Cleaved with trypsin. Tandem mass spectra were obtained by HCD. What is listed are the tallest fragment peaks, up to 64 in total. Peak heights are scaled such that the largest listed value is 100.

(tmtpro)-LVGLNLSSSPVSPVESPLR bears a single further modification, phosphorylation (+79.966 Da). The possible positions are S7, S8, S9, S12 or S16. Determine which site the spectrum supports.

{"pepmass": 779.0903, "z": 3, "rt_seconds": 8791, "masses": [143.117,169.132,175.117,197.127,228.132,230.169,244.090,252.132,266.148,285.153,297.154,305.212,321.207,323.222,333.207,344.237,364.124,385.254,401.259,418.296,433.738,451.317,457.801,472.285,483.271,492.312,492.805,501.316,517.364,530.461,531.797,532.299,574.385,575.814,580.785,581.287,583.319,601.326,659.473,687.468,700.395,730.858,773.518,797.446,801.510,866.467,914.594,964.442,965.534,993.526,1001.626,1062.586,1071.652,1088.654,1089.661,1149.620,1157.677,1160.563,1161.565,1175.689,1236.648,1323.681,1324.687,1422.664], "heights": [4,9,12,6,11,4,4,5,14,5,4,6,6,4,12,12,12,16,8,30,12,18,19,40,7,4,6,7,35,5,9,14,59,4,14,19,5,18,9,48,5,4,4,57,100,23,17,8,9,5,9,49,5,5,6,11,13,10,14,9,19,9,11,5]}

The modification resides on S12; written in full, (tmtpro)-LVGLNLSSSPVS(ph)PVESPLR. S12 accounts for y10^2+ at 580.785, y10 at 1160.563 and b9 at 1175.689, which S9 cannot do. There is a fit between y10^2+ at 580.785, y10 at 1160.563 and b9 at 1175.689 and S12, and none between y10^2+ at 580.785, y10 at 1160.563 and b9 at 1175.689 and S8. Checked against y4 at 472.285, y5 at 601.326 and y7 at 797.446: S12 fits, no fit for S16.

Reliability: 0.99
Peak annotations: 175.117 -> y1, 385.254 -> y3, 472.285 -> y4, 601.326 -> y5, 700.395 -> y6, 797.446 -> y7, 964.442 -> y8, 1160.563 -> y10, 580.785 -> y10^2+, 418.296 -> b1, 517.364 -> b2, 574.385 -> b3, 687.468 -> b4, 801.510 -> b5, 914.594 -> b6, 1001.626 -> b7, 1088.654 -> b8, 1175.689 -> b9, 228.132 -> y4-NH3^2+, 583.319 -> y5-H2O, 866.467 -> y8-H3PO4, 433.738 -> y8-H3PO4^2+, 965.534 -> y9-H3PO4, 483.271 -> y9-H3PO4^2+, 1062.586 -> y10-H3PO4, 531.797 -> y10-H3PO4^2+, 1149.620 -> y11-H3PO4, 1236.648 -> y12-H3PO4, 1323.681 -> y13-H3PO4, 1157.677 -> b9-H2O, 659.473 -> a4, 773.518 -> a5, 169.132 -> internal PV-CO, 197.127 -> internal PV, 285.153 -> internal GLN, 364.124 -> internal PVS(ph), 305.212 -> whole tag, 581.287 -> y10^2+ iso1, 1089.661 -> b8 iso1, 1161.565 -> y10 iso1, 1324.687 -> y13-H3PO4 iso1